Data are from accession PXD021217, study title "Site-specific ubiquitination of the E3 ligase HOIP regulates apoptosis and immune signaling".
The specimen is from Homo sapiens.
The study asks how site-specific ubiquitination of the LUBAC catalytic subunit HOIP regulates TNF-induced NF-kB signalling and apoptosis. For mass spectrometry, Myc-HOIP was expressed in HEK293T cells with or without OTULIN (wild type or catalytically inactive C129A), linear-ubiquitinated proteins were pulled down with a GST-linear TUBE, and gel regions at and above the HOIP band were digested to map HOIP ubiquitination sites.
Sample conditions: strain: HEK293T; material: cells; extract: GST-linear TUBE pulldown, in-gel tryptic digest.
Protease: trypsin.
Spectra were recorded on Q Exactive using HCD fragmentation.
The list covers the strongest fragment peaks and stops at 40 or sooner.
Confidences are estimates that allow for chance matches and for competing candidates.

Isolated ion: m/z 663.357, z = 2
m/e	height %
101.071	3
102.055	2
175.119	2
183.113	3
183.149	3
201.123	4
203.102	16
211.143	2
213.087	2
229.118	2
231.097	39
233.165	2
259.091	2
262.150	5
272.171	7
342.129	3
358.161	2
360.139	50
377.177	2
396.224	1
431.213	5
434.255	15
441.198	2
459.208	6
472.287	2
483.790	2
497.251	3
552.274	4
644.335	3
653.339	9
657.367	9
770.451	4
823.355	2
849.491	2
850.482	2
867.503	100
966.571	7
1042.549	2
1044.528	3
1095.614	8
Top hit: TEEVPLGQSIPR
Confidence: almost certain
Other candidates: nothing close
Modifications: none; Intensity explained: 90%; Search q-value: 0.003; Protein: E3 ubiquitin-protein ligase RNF31 (RNF31, Q96EP0); Organism: Homo sapiens; Termini: one end was not made by the enzyme; Residues whose order the peaks leave open: T1-E2, G7-Q8, S9-I10
What each peak is: 175.119 = y1; 272.171 = y2; 472.287 = y4; 657.367 = y6; 770.451 = y7; 867.503 = y8; 434.255 = y8(2+); 966.571 = y9; 483.790 = y9(2+); 1095.614 = y10; 231.097 = b2; 360.139 = b3; 459.208 = b4; 849.491 = y8-18; 850.482 = y8-17; 213.087 = b2-18; 342.129 = b3-18; 441.198 = b4-18; 203.102 = a2; 431.213 = a4; 183.113 = internal-SI-18; 183.149 = internal-PL-28; 201.123 = internal-SI; 211.143 = internal-PL; 229.118 = internal-EV; 259.091 = internal-EE; 358.161 = internal-EEV; 396.224 = internal-PLGQ; 101.071 = immonium Q; 102.055 = immonium E